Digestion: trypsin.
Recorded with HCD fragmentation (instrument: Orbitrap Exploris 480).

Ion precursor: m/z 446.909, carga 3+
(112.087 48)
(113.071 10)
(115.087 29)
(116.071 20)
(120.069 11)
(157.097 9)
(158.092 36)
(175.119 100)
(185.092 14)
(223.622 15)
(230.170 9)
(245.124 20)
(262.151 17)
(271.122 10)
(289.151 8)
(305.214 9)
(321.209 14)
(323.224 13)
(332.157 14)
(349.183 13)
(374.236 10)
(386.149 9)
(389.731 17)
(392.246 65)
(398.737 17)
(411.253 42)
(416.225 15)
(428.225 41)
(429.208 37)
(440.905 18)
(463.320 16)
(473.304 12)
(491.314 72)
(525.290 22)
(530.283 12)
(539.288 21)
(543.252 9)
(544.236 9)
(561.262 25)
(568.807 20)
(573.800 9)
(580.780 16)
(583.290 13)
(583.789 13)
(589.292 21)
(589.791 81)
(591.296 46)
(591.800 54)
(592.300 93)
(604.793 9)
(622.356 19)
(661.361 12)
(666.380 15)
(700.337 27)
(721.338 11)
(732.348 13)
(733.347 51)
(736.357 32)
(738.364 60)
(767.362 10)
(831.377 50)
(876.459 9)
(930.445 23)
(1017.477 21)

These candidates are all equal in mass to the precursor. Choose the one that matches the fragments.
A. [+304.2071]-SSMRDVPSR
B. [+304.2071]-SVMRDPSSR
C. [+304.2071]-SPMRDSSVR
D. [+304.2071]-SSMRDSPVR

B.

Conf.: secure
Peak identities:
112.087	imm R-NH3
157.097	internal-PS-CO
158.092	y1-NH3
175.119	y1
185.092	internal-PS
223.622	y4²⁺
245.124	y2-NH3
262.151	y2
305.214	cleaved tag
332.157	y3-NH3
349.183	y3
389.731	b4²⁺
392.246	b1
428.225	y4-H2O
429.208	y4-NH3
440.905	p-H2O³⁺
463.320	a2
473.304	b2-H2O
491.314	b2
530.283	b7-H2O²⁺
539.288	b7²⁺
543.252	y5-H2O
544.236	y5-NH3
561.262	y5
573.800	b8-H2O²⁺
622.356	b3
700.337	y6-NH3
831.377	y7-NH3
876.459	b5-NH3
930.445	y8-NH3